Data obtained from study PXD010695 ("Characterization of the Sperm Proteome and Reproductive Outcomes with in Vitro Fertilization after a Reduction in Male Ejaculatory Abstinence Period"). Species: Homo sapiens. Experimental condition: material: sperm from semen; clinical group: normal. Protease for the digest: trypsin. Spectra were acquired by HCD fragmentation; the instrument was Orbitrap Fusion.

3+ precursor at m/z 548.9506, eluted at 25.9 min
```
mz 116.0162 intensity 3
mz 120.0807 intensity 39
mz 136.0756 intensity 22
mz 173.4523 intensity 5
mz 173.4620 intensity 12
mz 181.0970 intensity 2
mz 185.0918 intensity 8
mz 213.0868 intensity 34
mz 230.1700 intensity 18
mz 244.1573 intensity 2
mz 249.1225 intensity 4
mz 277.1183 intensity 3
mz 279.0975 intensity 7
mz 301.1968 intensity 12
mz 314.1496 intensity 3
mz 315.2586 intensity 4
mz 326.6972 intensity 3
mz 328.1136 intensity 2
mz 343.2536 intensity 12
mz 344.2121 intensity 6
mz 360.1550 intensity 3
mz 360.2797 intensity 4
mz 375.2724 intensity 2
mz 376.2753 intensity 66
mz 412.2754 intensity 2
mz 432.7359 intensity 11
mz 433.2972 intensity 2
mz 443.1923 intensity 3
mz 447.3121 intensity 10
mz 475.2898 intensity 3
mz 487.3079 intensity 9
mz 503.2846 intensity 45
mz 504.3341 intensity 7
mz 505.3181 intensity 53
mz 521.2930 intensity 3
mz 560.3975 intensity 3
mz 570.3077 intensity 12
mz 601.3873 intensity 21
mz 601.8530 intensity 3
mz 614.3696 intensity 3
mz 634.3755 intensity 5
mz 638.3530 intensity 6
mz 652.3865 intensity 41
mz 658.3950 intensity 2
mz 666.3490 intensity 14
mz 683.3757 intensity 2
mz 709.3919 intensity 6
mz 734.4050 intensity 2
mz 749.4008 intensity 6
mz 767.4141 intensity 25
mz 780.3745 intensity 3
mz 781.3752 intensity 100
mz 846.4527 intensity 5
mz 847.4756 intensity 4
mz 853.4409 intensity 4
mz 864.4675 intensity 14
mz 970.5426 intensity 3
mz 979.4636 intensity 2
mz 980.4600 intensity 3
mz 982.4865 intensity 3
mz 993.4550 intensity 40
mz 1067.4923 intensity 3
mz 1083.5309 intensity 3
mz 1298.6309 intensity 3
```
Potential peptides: {"[TMT6plex]-LC[Carbamidomethyl]YDPDFEK[TMT6plex]": 0.99}
Modifications: a TMT 6/10/11-plex tag on the N-terminus, carbamidomethylation on C2 and a TMT 6/10/11-plex tag on K9 | Chemical formula: C69[13C]8H115N13[15N]2O22S | Calculated monoisotopic mass: 1643.8271 Da | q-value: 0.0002 | Precursor neutral mass: 1643.830 Da | Stretches of unproven order: none
Peaks accounted for:
```
mz 116.0162 intensity 3 [n/a]
mz 120.0807 intensity 39 [Imm-F]
mz 136.0756 intensity 22 [Imm-Y]
mz 173.4523 intensity 5 [n/a]
mz 173.4620 intensity 12 [n/a]
mz 181.0970 intensity 2 [n/a]
mz 185.0918 intensity 8 [int. DP-28]
mz 213.0868 intensity 34 [int. DP]
mz 230.1700 intensity 18 [cleaved tag]
mz 244.1573 intensity 2 [y2-18(2+)]
mz 249.1225 intensity 4 [int. FE-28]
mz 277.1183 intensity 3 [int. FE]
mz 279.0975 intensity 7 [int. YD]
mz 301.1968 intensity 12 [n/a]
mz 314.1496 intensity 3 [n/a]
mz 315.2586 intensity 4 [a1]
mz 326.6972 intensity 3 [y3(2+)]
mz 328.1136 intensity 2 [int. DPD]
mz 343.2536 intensity 12 [b1]
mz 344.2121 intensity 6 [n/a]
mz 360.1550 intensity 3 [int. PDF]
mz 360.2797 intensity 4 [n/a]
mz 375.2724 intensity 2 [n/a]
mz 376.2753 intensity 66 [y1]
mz 412.2754 intensity 2 [n/a]
mz 432.7359 intensity 11 [y5(2+)]
mz 433.2972 intensity 2 [n/a]
mz 443.1923 intensity 3 [n/a]
mz 447.3121 intensity 10 [n/a]
mz 475.2898 intensity 3 [a2]
mz 487.3079 intensity 9 [y2-18]
mz 503.2846 intensity 45 [b2]
mz 504.3341 intensity 7 [n/a]
mz 505.3181 intensity 53 [y2]
mz 521.2930 intensity 3 [n/a]
mz 560.3975 intensity 3 [n/a]
mz 570.3077 intensity 12 [n/a]
mz 601.3873 intensity 21 [n/a]
mz 601.8530 intensity 3 [n/a]
mz 614.3696 intensity 3 [n/a]
mz 634.3755 intensity 5 [y3-18]
mz 638.3530 intensity 6 [a3]
mz 652.3865 intensity 41 [y3]
mz 658.3950 intensity 2 [n/a]
mz 666.3490 intensity 14 [b3]
mz 683.3757 intensity 2 [n/a]
mz 709.3919 intensity 6 [n/a]
mz 734.4050 intensity 2 [n/a]
mz 749.4008 intensity 6 [y4-18]
mz 767.4141 intensity 25 [y4]
mz 780.3745 intensity 3 [n/a]
mz 781.3752 intensity 100 [b4]
mz 846.4527 intensity 5 [y5-18]
mz 847.4756 intensity 4 [n/a]
mz 853.4409 intensity 4 [n/a]
mz 864.4675 intensity 14 [y5]
mz 970.5426 intensity 3 [n/a]
mz 979.4636 intensity 2 [n/a]
mz 980.4600 intensity 3 [n/a]
mz 982.4865 intensity 3 [n/a]
mz 993.4550 intensity 40 [b6]
mz 1067.4923 intensity 3 [n/a]
mz 1083.5309 intensity 3 [n/a]
mz 1298.6309 intensity 3 [n/a]
```